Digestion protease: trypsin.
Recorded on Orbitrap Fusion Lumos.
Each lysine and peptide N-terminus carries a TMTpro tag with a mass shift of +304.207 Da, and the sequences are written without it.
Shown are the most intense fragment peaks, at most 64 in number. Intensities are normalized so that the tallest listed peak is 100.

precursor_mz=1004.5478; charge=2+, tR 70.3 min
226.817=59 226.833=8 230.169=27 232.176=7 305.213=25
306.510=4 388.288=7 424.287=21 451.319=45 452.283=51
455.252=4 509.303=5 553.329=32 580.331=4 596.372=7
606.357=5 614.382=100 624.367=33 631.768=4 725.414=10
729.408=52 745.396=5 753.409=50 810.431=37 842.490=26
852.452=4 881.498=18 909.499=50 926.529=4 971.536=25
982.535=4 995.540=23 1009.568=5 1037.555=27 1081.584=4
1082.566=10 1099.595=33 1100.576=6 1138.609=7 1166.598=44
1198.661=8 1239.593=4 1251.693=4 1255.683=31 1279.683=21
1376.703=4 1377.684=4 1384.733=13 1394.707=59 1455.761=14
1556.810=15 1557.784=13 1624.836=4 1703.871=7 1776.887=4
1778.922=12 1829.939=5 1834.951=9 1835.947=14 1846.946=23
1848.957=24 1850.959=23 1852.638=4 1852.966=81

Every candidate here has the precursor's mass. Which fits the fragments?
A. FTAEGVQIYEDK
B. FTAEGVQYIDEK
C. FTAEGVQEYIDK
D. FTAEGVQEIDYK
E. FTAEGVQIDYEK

Result: D, FTAEGVQEIDYK.

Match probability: 0.99
Interpreted peaks:
m/z 305.213: intact tag
m/z 424.287: a1+
m/z 451.319: y1+
m/z 452.283: b1+
m/z 553.329: b2+
m/z 596.372: a3+
m/z 606.357: b3-H2O+
m/z 614.382: y2+
m/z 624.367: b3+
m/z 725.414: a4+
m/z 729.408: y3+
m/z 753.409: b4+
m/z 810.431: b5+
m/z 842.490: y4+
m/z 881.498: a6+
m/z 909.499: b6+
m/z 971.536: y5+
m/z 995.540: precursor-H2O++
m/z 1009.568: a7+
m/z 1037.555: b7+
m/z 1081.584: y6-H2O+
m/z 1082.566: y6-NH3+
m/z 1099.595: y6+
m/z 1138.609: a8+
m/z 1166.598: b8+
m/z 1198.661: y7+
m/z 1251.693: a9+
m/z 1255.683: y8+
m/z 1279.683: b9+
m/z 1376.703: b10-H2O+
m/z 1377.684: b10-NH3+
m/z 1384.733: y9+
m/z 1394.707: b10+
m/z 1455.761: y10+
m/z 1556.810: y11+
m/z 1557.784: b11+